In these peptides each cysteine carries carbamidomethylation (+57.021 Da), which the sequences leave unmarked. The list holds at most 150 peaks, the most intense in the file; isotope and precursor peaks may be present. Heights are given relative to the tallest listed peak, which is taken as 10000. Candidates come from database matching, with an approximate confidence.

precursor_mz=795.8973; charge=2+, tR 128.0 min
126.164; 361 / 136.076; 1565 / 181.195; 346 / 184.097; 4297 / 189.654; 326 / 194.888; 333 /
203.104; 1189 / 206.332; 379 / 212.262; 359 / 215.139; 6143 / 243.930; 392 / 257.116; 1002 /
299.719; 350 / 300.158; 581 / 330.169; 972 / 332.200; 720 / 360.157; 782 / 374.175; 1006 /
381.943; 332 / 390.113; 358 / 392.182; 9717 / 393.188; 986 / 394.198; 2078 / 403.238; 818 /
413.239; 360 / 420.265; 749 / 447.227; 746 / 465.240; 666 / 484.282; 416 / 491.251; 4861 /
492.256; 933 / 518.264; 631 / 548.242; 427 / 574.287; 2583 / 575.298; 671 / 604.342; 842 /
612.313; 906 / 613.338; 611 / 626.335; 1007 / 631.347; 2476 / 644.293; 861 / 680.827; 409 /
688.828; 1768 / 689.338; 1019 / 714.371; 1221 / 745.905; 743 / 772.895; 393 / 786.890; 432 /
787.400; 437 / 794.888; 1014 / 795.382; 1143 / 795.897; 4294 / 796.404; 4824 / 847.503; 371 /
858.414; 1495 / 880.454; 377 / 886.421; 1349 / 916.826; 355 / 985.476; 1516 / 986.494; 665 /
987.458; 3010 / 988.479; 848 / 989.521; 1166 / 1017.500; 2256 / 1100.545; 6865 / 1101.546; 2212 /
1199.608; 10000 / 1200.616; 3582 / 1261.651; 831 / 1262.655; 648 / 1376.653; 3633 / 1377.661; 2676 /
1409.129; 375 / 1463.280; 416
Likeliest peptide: YK[Succinyl]VLEFHPFDPV (0.90)
Mods: succinylation on K2
Theoretical neutral mass: 1589.7766 Da
Precursor error: +2.2 ppm
Matched intensity: 67%
Observed mass: 1589.780 Da
Order not shown by the fragments: P8-F9, P11-V12
Explained peaks:
mz,ion
215.139,y2
330.169,y3
574.287,y5
858.414,y7
987.458,y8
1100.545,y9
1199.608,y10
714.371,y11^2
392.182,b2
491.251,b3
604.342,b4
880.454,b6
1017.500,b7
1376.653,b10
688.828,b10^2
374.175,b2-H2O
786.890,precursor-H2O^2
795.897,precursor^2
360.157,int(PFD)
136.076,imm. Y
393.188,b2 13C
492.256,b3 13C
796.404,precursor^2 13C
1101.546,y9 13C
1200.616,y10 13C
1377.661,b10 13C

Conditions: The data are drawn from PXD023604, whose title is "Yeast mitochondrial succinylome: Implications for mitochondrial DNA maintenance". The sample originates from Saccharomyces cerevisiae. Experimental condition: material: mitochondria (mitoplasts); genotype: wild type; extract: anti-succinyllysine enrichment. Digestion was done with trypsin. Fragmentation was carried out by HCD, with LTQ Orbitrap Elite as the instrument.